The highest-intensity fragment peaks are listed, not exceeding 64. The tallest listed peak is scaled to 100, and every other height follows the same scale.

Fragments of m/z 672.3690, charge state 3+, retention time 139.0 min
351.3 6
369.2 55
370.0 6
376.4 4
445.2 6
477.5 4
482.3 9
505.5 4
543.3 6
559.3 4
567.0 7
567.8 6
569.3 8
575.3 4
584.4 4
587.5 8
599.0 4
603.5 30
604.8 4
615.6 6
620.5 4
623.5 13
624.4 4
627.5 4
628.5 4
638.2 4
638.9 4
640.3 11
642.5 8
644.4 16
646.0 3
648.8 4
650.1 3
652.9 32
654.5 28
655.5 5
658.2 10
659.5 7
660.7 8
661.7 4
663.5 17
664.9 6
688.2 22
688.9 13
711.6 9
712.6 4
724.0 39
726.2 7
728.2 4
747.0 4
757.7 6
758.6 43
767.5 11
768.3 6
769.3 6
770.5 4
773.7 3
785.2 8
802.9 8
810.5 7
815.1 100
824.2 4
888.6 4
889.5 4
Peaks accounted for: y3 (369.2), y4 (482.3), y5 (569.3), y6 (640.3), y7 (711.6), y8 (810.5), b9 2+ (603.5), b10 2+ (652.9), b11 2+ (688.2), b12 2+ (724.0), b13 2+ (767.5), b13-H2O 2+ (758.6), b14-H2O 2+ (815.1), y3 M+1 (370.0), y7 M+1 (712.6)
Leading candidate: [+229.1629]-FLNEGVMNAVAASLPPR - good, 90%
Calculated monoisotopic mass: 2014.0873 Da
Precursor mass error: -1.0 ppm
Matched intensity: 55%
Protein match: FAST kinase domain-containing protein 5, mitochondrial (FASTKD5, Q7L8L6)
Position in protein: 405-421
Protein's organism: Homo sapiens

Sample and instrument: The specimen is from Homo sapiens. The protein sample was treated with trypsin for digestion. Measured on Orbitrap Fusion Lumos (CID). Fragment masses are of low resolution, good to about 0.5 m/z.